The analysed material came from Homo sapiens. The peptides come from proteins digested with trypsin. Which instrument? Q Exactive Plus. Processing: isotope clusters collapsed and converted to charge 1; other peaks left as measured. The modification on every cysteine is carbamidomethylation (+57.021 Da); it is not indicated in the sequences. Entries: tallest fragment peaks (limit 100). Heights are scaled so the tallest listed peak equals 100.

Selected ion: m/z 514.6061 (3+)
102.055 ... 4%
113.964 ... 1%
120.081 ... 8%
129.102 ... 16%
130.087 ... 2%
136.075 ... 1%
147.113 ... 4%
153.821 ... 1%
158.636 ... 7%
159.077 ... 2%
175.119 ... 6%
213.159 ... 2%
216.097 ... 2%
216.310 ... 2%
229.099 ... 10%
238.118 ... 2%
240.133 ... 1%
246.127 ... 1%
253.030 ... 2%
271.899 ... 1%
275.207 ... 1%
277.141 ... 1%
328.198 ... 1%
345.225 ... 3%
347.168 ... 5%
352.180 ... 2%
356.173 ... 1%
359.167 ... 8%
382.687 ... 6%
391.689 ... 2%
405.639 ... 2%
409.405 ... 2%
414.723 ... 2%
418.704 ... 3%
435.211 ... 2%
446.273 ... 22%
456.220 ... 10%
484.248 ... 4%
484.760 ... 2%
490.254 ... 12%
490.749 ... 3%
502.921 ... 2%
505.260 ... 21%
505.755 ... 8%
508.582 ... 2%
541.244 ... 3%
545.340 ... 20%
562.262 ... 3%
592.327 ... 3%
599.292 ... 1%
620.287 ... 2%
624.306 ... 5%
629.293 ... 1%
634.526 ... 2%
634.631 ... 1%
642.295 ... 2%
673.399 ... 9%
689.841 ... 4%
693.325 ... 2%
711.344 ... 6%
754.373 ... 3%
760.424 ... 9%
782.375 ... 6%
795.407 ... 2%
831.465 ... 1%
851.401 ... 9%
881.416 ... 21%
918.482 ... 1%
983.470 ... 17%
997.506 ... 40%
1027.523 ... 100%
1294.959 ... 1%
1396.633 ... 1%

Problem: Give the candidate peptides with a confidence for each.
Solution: SRDPPASASQVTGIR, probability 99%

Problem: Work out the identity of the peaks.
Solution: 175.119 -> y1, 345.225 -> y3, 446.273 -> y4, 545.340 -> y5, 673.399 -> y6, 760.424 -> y7, 831.465 -> y8, 592.327 -> y12^2, 359.167 -> b3, 456.220 -> b4, 277.141 -> b5^2, 624.306 -> b6, 711.344 -> b7, 356.173 -> b7^2, 782.375 -> b8, 391.689 -> b8^2, 435.211 -> b9^2, 599.292 -> b12^2, 328.198 -> y3-17, 693.325 -> b7-18, 347.168 -> b7-18^2, 382.687 -> b8-18^2, 851.401 -> b9-18

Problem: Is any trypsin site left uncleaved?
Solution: 1, located after R2.

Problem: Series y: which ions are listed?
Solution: y1, y3, y4, y5, y6, y7, y8 and y12.

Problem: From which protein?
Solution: Isoform 2 of DNA (cytosine-5)-methyltransferase 1 (DNMT1, P26358-2), residues 150 to 164.

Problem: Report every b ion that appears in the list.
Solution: b3, b4, b5, b6, b7, b8, b9 and b12.